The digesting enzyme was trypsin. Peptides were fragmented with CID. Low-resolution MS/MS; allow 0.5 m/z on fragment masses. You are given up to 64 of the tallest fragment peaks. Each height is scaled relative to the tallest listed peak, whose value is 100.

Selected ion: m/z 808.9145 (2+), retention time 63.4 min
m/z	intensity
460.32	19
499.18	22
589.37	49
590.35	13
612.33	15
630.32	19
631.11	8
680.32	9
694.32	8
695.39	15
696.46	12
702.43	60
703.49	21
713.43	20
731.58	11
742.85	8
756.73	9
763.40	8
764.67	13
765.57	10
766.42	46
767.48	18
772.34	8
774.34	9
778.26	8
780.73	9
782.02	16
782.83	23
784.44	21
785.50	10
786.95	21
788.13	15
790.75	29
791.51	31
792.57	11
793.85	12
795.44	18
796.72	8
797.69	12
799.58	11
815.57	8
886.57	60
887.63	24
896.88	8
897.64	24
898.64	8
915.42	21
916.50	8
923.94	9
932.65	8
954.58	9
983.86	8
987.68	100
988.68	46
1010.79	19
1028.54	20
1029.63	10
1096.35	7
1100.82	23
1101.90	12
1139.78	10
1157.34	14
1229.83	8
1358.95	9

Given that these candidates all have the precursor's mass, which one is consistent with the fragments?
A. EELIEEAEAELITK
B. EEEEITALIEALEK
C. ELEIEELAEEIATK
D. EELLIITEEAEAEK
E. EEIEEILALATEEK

It is B, EEEEITALIEALEK.

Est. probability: 99%
Peak assignments: 460.32 -> y4, 589.37 -> y5, 702.43 -> y6, 815.57 -> y7, 886.57 -> y8, 987.68 -> y9, 1100.82 -> y10, 1229.83 -> y11, 630.32 -> b5, 915.42 -> b8, 1028.54 -> b9, 499.18 -> b4-18, 612.33 -> b5-18, 713.43 -> b6-18, 784.44 -> b7-18, 590.35 -> y5 isotope, 703.49 -> y6 isotope, 785.50 -> b7-18 isotope, 887.63 -> y8 isotope, 916.50 -> b8 isotope, 988.68 -> y9 isotope, 1029.63 -> b9 isotope, 1101.90 -> y10 isotope